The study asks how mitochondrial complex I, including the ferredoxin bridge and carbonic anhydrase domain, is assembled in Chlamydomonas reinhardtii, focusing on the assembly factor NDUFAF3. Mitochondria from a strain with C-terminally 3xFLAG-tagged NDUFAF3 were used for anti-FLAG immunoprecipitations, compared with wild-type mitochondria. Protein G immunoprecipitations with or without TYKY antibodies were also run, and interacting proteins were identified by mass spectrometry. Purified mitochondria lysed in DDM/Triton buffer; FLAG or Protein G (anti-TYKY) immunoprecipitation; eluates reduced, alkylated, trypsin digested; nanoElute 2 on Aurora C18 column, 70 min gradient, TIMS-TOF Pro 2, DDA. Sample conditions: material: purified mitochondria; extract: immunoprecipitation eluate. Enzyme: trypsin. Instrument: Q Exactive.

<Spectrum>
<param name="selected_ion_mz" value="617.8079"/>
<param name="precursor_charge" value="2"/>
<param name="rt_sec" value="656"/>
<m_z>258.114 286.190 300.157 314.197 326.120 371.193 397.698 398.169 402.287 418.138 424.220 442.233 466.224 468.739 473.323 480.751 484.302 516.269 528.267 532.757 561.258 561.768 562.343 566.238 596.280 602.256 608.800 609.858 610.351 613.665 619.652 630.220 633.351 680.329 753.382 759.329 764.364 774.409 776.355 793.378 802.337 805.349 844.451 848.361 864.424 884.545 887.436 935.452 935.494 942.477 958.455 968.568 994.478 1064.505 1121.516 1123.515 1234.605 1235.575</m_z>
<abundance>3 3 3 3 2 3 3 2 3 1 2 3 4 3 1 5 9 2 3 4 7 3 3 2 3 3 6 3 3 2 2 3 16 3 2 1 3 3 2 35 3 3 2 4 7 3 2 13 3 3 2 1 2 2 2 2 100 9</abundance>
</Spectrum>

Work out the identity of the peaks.
402.287 y3+
473.323 y4+
633.351 y5+
793.378 y6+
864.424 y7+
935.452 y8+
1064.505 y9+
532.757 y9++
1121.516 y10+
561.258 y10++
300.157 b3+
371.193 b4+
442.233 b5+
602.256 b6+
286.190 y2-NH3+
776.355 y6-NH3+
424.220 b5-H2O+
608.800 parent-H2O++
1234.605 parent+

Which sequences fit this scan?
LGEAAC[+57.0215]C[+57.0215]AVKR
Probability: 99%

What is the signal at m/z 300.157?
Ion b3+ is the peak at m/z 300.157: the first 3 residues (LGE), charge 1+.

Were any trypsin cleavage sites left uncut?
1 missed: after K10.

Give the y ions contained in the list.
y3, y4, y5, y6, y7, y8, y9 and y10.

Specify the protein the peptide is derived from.
FAD-binding domain-containing protein (CHLRE_16g690431v5, A8JAG1), residues 153 to 163.